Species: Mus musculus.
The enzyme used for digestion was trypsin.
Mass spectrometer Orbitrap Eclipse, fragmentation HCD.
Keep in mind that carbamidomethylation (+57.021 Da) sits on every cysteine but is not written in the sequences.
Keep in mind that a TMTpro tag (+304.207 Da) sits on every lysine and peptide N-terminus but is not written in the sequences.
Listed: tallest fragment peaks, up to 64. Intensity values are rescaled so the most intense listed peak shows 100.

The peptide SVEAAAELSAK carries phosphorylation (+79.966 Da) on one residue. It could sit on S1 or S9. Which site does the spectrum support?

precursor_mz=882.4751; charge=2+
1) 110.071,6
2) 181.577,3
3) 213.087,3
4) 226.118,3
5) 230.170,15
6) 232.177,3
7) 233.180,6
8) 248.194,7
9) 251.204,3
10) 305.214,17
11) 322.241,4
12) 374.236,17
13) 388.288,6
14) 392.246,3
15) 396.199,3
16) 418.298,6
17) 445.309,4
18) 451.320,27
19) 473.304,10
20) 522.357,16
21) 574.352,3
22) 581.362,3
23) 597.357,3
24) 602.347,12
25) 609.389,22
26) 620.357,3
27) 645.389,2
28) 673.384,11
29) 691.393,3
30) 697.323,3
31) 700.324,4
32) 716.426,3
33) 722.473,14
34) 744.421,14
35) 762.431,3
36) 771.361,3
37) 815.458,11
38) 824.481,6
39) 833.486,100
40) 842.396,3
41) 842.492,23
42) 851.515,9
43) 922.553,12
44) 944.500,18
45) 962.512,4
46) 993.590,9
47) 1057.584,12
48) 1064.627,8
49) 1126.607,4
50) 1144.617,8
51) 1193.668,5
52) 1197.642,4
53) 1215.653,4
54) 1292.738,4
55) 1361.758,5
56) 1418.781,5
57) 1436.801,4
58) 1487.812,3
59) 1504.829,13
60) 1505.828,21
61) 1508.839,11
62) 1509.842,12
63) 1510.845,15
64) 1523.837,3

The modified residue is S1: S(+79.97)VEAAAELSAK. It is S1, and not S9, that fits y3 at 609.389, y4 at 722.473 and y6 at 922.553.

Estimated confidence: 99%
Explained peaks:
whole tag 305.21
y1 451.32
b2-H3PO4 473.30
y2 522.36
b3-H3PO4 602.35
y3 609.39
b4-H3PO4 673.38
b3 700.32
y4 722.47
b5-H3PO4 744.42
b4 771.36
b6-H3PO4 815.46
precursor-H3PO4++ 833.49
b5 842.40
y5 851.52
y6 922.55
b7-H3PO4 944.50
y7 993.59
b8-H3PO4 1057.58
y8 1064.63
b9-H3PO4 1144.62
y9 1193.67
b10-H3PO4 1215.65
y10 1292.74